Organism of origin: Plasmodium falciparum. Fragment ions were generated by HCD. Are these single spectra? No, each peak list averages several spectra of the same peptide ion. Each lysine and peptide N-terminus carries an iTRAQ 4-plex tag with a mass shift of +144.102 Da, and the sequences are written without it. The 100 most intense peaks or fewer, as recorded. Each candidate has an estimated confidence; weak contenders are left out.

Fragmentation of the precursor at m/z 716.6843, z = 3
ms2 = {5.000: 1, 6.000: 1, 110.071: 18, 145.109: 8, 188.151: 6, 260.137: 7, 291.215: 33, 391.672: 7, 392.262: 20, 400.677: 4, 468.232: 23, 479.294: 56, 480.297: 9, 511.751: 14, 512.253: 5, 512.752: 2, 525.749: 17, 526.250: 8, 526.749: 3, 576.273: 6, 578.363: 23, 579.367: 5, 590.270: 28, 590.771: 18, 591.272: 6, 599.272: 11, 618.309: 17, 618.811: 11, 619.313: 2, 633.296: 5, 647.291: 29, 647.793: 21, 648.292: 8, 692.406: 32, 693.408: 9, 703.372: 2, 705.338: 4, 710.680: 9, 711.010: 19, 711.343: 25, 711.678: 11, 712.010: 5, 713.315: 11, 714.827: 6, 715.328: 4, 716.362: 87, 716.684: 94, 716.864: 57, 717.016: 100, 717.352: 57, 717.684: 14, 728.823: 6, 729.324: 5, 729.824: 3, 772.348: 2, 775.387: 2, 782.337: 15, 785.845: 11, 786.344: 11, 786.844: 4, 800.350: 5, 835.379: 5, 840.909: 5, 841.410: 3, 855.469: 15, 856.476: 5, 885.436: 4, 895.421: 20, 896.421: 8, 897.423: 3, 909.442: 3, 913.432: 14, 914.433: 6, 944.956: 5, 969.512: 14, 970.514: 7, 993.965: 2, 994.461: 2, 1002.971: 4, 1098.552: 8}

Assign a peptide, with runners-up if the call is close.
DAHMNSLHENYNVSTK
How sure: almost certain
Alternatives: n/a

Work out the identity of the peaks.
291.215 y1; 392.262 y2; 479.294 y3; 578.363 y4; 692.406 y5; 855.469 y6; 969.512 y7; 1098.552 y8; 618.309 y9²⁺; 775.387 y12²⁺; 840.909 y13²⁺; 909.442 y14²⁺; 944.956 y15²⁺; 260.137 b1; 468.232 b3; 599.272 b4; 713.315 b5; 800.350 b6; 400.677 b6²⁺; 913.432 b7; 525.749 b8²⁺; 590.270 b9²⁺; 647.291 b10²⁺; 728.823 b11²⁺; 785.845 b12²⁺; 835.379 b13²⁺; 782.337 b6-H2O; 391.672 b6-H2O²⁺; 895.421 b7-H2O; 772.348 a6; 885.436 a7; 710.680 parent-H2O³⁺; 711.010 parent-NH3³⁺; 716.684 parent³⁺; 110.071 imm. H; 145.109 intact tag; 480.297 y3 13C; 526.250 b8²⁺ 13C; 526.749 b8²⁺ 13C2; 579.367 y4 13C; 590.771 b9²⁺ 13C; 591.272 b9²⁺ 13C2; 618.811 y9²⁺ 13C; 619.313 y9²⁺ 13C2; 647.793 b10²⁺ 13C; 648.292 b10²⁺ 13C2; 693.408 y5 13C; 711.343 parent-NH3³⁺ 13C; 711.678 parent-NH3³⁺ 13C2; 712.010 parent-NH3³⁺ 13C3; 717.016 parent³⁺ 13C; 717.352 parent³⁺ 13C2; 717.684 parent³⁺ 13C3; 729.324 b11²⁺ 13C; 729.824 b11²⁺ 13C2; 786.344 b12²⁺ 13C; 786.844 b12²⁺ 13C2; 841.410 y13²⁺ 13C; 856.476 y6 13C; 896.421 b7-H2O 13C; 897.423 b7-H2O 13C2; 914.433 b7 13C; 970.514 y7 13C